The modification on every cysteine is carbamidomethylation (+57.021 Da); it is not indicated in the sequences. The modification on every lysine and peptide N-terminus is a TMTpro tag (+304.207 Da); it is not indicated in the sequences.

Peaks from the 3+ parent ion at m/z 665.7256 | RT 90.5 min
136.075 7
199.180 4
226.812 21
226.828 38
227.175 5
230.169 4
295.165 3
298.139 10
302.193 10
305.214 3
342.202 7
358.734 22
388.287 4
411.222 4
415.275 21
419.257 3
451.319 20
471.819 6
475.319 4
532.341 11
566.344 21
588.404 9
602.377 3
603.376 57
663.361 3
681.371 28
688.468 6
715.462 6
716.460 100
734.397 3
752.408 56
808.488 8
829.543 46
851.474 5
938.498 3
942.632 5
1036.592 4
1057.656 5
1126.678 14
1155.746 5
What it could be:
1) NLALLLDSVAN(deam)DK (high, 99%)
Modifications: deamidation on N11; Calculated monoisotopic mass: 1994.1545 Da; Precursor error: +0.2 ppm; Share of listed intensity explained: 68%; Bond coverage: 12 of 12; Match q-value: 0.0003; Neutral mass: 1994.155 Da; Residues whose order the peaks leave open: none
Fragment matches:
136.075 7 unknown
199.180 4 internal LL-CO
226.812 21 unknown
226.828 38 unknown
227.175 5 internal LL
230.169 4 unknown
295.165 3 unknown
298.139 10 unknown
302.193 10 unknown
305.214 3 whole tag
342.202 7 internal LLD
358.734 22 unknown
388.287 4 unknown
411.222 4 unknown
415.275 21 unknown
419.257 3 b1
451.319 20 y1
471.819 6 unknown
475.319 4 unknown
532.341 11 b2
566.344 21 y2
588.404 9 unknown
602.377 3 unknown
603.376 57 b3
663.361 3 y3-H2O
681.371 28 y3
688.468 6 a4
715.462 6 unknown
716.460 100 b4
734.397 3 y4-H2O
752.408 56 y4
808.488 8 unknown
829.543 46 b5
851.474 5 y5
938.498 3 unknown
942.632 5 b6
1036.592 4 unknown
1057.656 5 b7
1126.678 14 b8-H2O
1155.746 5 unknown

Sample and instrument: Digest: trypsin. Analysis was carried out on Orbitrap Fusion Lumos.